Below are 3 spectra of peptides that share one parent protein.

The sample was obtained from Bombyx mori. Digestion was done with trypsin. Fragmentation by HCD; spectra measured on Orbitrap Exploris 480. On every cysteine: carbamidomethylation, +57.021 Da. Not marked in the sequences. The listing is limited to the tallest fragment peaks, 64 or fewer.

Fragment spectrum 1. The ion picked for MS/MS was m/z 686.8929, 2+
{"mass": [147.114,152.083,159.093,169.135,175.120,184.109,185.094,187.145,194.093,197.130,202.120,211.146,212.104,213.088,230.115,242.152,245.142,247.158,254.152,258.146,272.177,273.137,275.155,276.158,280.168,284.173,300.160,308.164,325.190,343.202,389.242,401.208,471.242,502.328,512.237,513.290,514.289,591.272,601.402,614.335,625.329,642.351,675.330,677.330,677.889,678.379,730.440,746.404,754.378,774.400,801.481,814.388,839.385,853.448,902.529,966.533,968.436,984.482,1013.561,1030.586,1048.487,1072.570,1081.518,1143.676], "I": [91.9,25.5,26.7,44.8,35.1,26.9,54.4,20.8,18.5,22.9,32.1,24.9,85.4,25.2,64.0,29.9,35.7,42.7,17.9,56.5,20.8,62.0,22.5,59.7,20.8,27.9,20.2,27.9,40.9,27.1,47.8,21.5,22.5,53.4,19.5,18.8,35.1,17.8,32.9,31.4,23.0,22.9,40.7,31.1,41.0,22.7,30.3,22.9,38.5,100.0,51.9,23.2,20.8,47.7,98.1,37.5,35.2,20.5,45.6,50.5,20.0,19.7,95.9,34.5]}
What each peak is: 147.114 y1, 276.158 y2, 389.242 y3, 502.328 y4, 601.402 y5, 730.440 y6, 801.481 y7, 902.529 y8, 1030.586 y9, 1143.676 y10, 230.115 b2, 343.202 b3, 258.146 y2-H2O, 1013.561 y9-NH3, 212.104 b2-H2O, 213.088 b2-NH3, 325.190 b3-H2O, 754.378 b7-H2O, 853.448 b8-H2O, 966.533 b9-H2O, 202.120 a2, 677.889 precursor-H2O++, 678.379 precursor-NH3++, 242.152 internal IQ, 300.160 internal AEV, 401.208 internal TAEV
Sequence: QTIQTAEVLIEK
Confidence: confident

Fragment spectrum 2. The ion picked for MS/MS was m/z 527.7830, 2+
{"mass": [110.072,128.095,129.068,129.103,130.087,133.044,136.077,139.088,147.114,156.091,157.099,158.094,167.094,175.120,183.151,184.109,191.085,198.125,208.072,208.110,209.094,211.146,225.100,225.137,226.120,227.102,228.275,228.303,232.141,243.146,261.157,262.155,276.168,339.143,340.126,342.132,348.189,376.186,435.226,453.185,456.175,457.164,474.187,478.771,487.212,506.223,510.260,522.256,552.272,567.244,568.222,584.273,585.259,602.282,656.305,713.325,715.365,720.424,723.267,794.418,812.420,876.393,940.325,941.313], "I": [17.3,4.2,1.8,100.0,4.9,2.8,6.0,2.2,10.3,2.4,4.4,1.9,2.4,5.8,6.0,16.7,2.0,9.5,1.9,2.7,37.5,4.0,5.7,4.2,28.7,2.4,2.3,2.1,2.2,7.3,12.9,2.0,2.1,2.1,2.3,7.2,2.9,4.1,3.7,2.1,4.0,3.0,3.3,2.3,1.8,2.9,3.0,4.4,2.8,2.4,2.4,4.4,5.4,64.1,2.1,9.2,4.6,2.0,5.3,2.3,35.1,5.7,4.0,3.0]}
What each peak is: 147.114 y1, 261.157 y2, 376.186 y3, 602.282 y5, 715.365 y6, 812.420 y7, 243.146 b2, 129.103 y1-H2O, 130.087 y1-NH3, 584.273 y5-H2O, 585.259 y5-NH3, 225.137 b2-H2O, 226.120 b2-NH3, 342.132 internal PED, 456.175 internal PEDN, 552.272 internal PIPED
Sequence: NKPIPEDNK
Confidence: confident

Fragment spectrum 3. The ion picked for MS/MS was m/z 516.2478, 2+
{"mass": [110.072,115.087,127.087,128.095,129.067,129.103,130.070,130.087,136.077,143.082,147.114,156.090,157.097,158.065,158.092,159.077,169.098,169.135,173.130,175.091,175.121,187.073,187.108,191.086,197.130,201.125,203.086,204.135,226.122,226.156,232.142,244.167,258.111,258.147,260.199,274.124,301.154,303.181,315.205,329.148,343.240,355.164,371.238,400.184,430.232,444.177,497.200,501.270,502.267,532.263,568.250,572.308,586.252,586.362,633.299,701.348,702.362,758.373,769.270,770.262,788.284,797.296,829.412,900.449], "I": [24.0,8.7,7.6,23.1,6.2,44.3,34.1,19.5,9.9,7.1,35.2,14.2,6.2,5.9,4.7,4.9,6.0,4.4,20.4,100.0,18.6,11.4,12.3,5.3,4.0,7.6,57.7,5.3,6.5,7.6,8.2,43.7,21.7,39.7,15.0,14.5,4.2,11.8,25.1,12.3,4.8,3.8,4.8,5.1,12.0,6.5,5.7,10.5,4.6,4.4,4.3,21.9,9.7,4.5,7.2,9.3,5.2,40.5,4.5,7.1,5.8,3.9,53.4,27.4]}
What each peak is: 147.114 y1, 244.167 y2, 315.205 y3, 430.232 y4, 501.270 y5, 572.308 y6, 701.348 y7, 758.373 y8, 829.412 y9, 900.449 y10, 203.086 b2, 274.124 b3, 129.103 y1-H2O, 130.087 y1-NH3, 226.156 y2-H2O, 175.091 a2, 115.087 internal AA-CO, 129.067 internal AG, 143.082 internal AA, 159.077 internal GE-CO, 169.098 internal AP, 187.073 internal GE, 258.111 internal AGE, 329.148 internal AAGE, 355.164 internal ADAP
Sequence: MAAGEAADAPK
Confidence: confident

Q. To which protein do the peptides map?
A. Histone H1 (692942, Q2F5R0).

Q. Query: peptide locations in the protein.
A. QTIQTAEVLIEK (24-35), NKPIPEDNK (143-151), MAAGEAADAPK (189-199).

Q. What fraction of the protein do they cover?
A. 32 of its 240 residues (13%).